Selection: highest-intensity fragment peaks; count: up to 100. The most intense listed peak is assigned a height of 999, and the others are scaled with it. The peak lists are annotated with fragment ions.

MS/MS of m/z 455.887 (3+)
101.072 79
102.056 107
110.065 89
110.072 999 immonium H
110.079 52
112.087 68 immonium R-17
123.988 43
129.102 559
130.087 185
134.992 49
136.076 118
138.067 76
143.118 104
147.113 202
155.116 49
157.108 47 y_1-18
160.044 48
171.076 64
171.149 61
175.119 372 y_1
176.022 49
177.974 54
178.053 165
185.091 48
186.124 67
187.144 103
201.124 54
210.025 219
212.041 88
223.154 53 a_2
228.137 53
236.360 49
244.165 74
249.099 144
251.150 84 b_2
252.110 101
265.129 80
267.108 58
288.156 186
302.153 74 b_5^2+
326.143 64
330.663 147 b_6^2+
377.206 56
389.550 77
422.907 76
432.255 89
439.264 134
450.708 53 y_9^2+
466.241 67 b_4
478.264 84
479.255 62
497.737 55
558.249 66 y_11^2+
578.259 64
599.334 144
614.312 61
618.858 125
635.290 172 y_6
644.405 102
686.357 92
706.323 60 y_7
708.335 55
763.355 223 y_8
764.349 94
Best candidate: HLNTHGAGAATC[+57.0215]R - high, 99%
Modified residues: carbamidomethylation on C12
Chemical formula: C54H88N22O18S
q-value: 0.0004

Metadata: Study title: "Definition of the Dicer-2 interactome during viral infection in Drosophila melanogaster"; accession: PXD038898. In terms of species, the sample is from Drosophila melanogaster. Recorded for this sample: material: whole adult flies; extract: anti-GFP immunoprecipitate. Proteolysis was carried out with trypsin. Data were collected on Q Exactive.